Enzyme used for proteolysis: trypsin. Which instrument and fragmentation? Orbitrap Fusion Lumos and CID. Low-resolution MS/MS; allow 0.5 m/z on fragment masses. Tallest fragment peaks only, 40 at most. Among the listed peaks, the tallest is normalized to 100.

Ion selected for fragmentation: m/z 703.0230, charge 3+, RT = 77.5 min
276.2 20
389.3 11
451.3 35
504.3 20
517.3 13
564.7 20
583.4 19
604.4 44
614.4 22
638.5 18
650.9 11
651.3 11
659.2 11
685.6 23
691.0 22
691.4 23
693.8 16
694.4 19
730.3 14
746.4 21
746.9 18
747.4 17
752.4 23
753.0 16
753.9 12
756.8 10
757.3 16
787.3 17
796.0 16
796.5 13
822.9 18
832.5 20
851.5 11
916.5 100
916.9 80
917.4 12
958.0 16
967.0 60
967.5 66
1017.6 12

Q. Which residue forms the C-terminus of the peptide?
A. Arginine [R].

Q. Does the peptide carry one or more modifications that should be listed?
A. Yes, record a TMTpro tag on the N-terminus.

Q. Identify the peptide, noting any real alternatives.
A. [TMTpro]-QAPEWTEEDLSQLTR
Match confidence: confident

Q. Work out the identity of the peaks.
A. 276.2 is y2 | 389.3 is y3 | 504.3 is b2 | 517.3 is y4 | 583.4 is b3-18 | 604.4 is y5 | 638.5 is b8(2+) | 730.3 is b4 | 752.4 is b10(2+) | 796.0 is b11(2+) | 832.5 is y7 | 916.9 is b13(2+) | 958.0 is b14-18(2+) | 967.0 is b14(2+) | 1017.6 is b6

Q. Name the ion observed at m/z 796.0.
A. The annotation at m/z 796.0 is b11(2+), which stands for the first 11 residues (QAPEWTEEDLS), charge 2+.

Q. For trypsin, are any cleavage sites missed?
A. It has none.

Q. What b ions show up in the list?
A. b2, b4, b6, b8, b10, b11, b13 and b14.